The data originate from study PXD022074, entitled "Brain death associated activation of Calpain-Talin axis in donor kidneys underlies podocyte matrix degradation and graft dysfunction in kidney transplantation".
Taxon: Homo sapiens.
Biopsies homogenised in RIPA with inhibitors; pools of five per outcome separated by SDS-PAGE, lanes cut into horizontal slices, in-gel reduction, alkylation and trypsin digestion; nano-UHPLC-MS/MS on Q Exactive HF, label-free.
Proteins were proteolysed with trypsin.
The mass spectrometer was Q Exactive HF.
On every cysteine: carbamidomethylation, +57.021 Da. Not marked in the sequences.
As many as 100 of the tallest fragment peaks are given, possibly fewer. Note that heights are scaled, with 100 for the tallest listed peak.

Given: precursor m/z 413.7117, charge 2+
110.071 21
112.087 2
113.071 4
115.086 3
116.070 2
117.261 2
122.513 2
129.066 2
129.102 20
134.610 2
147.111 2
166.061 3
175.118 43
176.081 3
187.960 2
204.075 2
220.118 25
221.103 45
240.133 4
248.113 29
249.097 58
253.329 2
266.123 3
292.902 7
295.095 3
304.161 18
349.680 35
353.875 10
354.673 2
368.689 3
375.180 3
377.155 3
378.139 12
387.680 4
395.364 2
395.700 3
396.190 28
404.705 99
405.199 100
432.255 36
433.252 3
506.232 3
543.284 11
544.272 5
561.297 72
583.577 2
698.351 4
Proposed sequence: QHDITGR, 0.65
Ions assigned:
p-NH3++ 405.199
p-H2O++ 404.705
y(5) 561.297
b(2)-NH3 249.097
y(1) 175.118
y(6)++ 349.680
b(2)-H2O 248.113
imm(H) 110.071
y(5)-H2O 543.284
y(5)-NH3 544.272
y(6) 698.351
b(2) 266.123
imm(R-NH3) 112.087